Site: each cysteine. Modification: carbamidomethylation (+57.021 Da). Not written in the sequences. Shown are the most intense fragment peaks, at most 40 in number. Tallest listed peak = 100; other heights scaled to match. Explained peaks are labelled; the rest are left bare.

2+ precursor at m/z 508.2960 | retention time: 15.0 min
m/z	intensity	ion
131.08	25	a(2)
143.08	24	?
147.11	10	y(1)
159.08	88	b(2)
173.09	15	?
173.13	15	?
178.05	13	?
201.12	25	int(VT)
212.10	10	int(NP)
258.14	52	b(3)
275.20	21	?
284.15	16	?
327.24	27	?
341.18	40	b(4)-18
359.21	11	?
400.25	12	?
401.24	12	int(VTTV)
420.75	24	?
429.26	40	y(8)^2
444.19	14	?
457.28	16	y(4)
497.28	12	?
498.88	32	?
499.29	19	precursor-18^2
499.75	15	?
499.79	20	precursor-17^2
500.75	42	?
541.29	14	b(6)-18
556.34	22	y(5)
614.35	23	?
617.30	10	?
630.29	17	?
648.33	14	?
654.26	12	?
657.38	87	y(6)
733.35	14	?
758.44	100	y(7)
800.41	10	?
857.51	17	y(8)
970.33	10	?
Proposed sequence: SAVTTVVNPK, fairly confident
Modified residues: none
Formula: C44H78N12O15
Error: +6.4 ppm
Share of listed intensity explained: 60%
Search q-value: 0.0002
Source protein: Integrin beta-1 (ITGB1, P05556)
Residues: 785-794

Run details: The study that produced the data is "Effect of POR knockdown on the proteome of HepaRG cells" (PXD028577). The sample was sourced from Homo sapiens. Conditions of this sample: strain: HepaRG; material: differentiated HepaRG cells. Enzyme used for proteolysis: trypsin. Instrument used: 6550 iFunnel Q-TOF LC/MS.